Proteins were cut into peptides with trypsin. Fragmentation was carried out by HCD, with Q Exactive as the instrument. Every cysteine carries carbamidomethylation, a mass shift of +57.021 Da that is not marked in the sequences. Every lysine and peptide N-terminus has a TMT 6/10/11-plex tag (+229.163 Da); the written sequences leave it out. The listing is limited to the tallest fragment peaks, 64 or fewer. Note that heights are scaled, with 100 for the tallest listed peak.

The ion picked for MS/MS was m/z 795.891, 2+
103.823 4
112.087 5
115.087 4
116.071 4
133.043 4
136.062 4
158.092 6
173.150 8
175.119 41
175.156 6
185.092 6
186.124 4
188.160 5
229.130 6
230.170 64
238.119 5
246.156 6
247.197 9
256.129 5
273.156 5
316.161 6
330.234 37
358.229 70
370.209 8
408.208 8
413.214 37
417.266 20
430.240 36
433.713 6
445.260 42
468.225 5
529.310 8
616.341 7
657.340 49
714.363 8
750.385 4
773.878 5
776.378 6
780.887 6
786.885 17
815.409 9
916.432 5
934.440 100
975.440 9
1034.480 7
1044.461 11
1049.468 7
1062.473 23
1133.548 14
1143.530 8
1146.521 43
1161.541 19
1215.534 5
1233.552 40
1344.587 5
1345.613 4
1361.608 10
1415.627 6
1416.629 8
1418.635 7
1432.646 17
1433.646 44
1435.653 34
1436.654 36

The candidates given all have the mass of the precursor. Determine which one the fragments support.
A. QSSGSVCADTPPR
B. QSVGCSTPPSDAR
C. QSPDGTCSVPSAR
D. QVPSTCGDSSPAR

Chosen: C (QSPDGTCSVPSAR). b and y ions matched in the spectrum: 5 for A, 7 for B, 19 for C and 7 for D.

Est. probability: 0.99
Marked peaks:
112.087	R-NH3 immonium
133.043	C(cam) immonium
158.092	y(1)-NH3
175.119	y(1)
185.092	int SP
229.130	y(2)-NH3
230.170	cleaved tag
238.119	int PSA-H2O
246.156	y(2)
256.129	int PSA
316.161	y(3)-NH3
330.234	a(1)
358.229	b(1)
413.214	y(4)-NH3
417.266	a(2)
430.240	y(4)
445.260	b(2)
529.310	y(5)
616.341	y(6)
657.340	b(4)
714.363	b(5)
776.378	y(7)
786.885	prec-H2O^2
815.409	b(6)
916.432	y(9)-H2O
934.440	y(9)
975.440	b(7)
1034.480	a(8)
1044.461	b(8)-H2O
1049.468	y(10)
1062.473	b(8)
1133.548	a(9)
1143.530	b(9)-H2O
1146.521	y(11)
1161.541	b(9)
1215.534	y(12)-H2O
1233.552	y(12)
1345.613	b(11)